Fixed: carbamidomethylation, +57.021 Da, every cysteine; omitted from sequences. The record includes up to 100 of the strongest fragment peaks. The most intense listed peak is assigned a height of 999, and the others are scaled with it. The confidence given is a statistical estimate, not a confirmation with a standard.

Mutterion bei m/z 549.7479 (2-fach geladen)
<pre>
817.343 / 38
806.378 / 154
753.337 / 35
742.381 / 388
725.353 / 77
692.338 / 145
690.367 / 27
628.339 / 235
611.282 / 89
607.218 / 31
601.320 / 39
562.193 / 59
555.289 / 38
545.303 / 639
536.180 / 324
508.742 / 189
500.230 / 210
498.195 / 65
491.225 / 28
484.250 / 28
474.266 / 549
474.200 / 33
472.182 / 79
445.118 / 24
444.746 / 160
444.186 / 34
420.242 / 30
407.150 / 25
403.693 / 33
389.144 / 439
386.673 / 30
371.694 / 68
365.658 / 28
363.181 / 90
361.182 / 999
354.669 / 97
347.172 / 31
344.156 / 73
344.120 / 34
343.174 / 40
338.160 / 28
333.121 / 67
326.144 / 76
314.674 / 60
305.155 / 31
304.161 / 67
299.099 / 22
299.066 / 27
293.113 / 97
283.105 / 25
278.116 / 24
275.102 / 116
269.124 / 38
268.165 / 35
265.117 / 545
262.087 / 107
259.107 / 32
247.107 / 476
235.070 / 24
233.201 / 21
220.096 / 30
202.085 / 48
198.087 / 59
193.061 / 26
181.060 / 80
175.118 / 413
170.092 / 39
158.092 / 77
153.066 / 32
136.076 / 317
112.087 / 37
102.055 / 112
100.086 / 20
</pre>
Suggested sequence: IY(+79.97)NGPIGER
How sure: very strong
Modifications: phosphorylation on Y2
Calculated monoisotopic mass: 1097.4907 Da
Precursor error: -8.6 ppm
Explained intensity: 41%
Bonds covered: 6 of 8
Measured neutral mass: 1097.481 Da
Fragment ions: {"y1 +R": 175.118, "y2 +E": 304.161, "y3 +G": 361.182, "y4 +I": 474.266, "y6 +GP": 628.339, "y6++": 314.674, "y7 +N": 742.381, "y7++": 371.694, "y1-NH3": 158.092, "y3-H2O": 343.174, "y3-NH3": 344.156, "y7-NH3": 725.353, "y7-NH3++": 363.181, "int(GPI)": 268.165, "int(NGP)": 269.124, "E immonium": 102.055, "R-NH3 immonium": 112.087, "Y immonium": 136.076}

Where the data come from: The sample analysed here came from Oryza sativa. The instrument in this experiment was LTQ Orbitrap Velos.